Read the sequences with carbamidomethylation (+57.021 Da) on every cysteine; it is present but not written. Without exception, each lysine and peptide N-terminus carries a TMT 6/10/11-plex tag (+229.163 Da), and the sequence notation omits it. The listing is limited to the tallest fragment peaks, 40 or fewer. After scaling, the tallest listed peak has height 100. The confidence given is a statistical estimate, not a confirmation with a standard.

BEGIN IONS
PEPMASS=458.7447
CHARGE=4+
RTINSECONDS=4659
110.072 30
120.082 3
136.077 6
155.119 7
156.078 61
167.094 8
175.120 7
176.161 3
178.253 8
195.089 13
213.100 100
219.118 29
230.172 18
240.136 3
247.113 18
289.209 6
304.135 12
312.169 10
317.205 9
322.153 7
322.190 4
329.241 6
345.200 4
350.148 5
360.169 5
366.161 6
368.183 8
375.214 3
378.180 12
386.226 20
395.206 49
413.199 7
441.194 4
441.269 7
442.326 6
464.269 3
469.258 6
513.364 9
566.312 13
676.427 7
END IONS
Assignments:
ion	m/z
y1	175.120
y2	322.190
y3	469.258
y4	566.312
b1	329.241
b2	442.326
b3	513.364
b4	676.427
b6^2+	464.269
H immonium	110.072
F immonium	120.082
Y immonium	136.077
whole tag	230.172
Plausible peptides:
- VLAYHNSHDPFFR, probability 99%
Modifications: only the fixed ones
Molecular formula: C83[13C]4H123N22[15N]O21
Mass error: +7.0 ppm
Bonds covered: 9 of 12
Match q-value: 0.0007
Protein: 4-alpha-glucanotransferase (Dhaf_3195, B8G1G2)
Location: 2-14
Measured neutral mass: 1830.950 Da
Order taken from the database: H5-N6, S7-D9

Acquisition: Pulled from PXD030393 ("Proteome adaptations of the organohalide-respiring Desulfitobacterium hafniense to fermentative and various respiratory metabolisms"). Sample origin: Desulfitobacterium hafniense DCB-2. Protein digestion was performed with trypsin. Recorded with HCD fragmentation (instrument: Orbitrap Fusion Lumos).